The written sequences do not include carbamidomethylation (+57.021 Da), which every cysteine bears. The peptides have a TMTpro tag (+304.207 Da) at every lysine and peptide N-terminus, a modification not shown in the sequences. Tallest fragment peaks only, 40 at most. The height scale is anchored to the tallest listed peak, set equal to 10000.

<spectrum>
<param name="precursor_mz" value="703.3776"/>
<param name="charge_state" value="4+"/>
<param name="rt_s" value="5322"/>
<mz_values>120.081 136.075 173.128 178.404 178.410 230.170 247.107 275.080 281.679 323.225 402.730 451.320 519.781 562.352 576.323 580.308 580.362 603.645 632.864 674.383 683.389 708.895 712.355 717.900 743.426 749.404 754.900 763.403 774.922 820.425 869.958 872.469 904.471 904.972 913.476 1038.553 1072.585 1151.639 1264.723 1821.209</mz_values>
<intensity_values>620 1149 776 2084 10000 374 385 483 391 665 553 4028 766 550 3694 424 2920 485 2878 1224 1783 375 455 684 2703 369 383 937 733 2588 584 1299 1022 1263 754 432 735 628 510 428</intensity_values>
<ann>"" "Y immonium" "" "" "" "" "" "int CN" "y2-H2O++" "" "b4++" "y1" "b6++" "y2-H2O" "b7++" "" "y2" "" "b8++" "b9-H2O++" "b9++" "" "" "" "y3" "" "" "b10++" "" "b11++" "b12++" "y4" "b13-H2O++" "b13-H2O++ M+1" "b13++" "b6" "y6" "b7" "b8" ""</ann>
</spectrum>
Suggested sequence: RVEDAYILTCNVSLEYEK
Probability correct: 0.99
Close rivals: -
Modifications: only the fixed ones; Monoisotopic mass: 2809.4817 Da; Precursor error: -0.2 ppm; Backbone bonds with an ion: 13 of 17; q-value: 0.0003; Neutral mass: 2809.481 Da

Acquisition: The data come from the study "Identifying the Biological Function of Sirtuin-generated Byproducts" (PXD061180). The biological source of the sample is Homo sapiens. Recorded for this sample: strain: HCT116; material: cell lysate; extract: soluble fraction after 48-58 °C heat gradient; multiplexed treatments: water control, O-acetyl-ADP-ribose, ADP-ribose, nicotinamide, NAD, AMP (1 mM each). The digestion used trypsin. Setup: Orbitrap Fusion Lumos, HCD.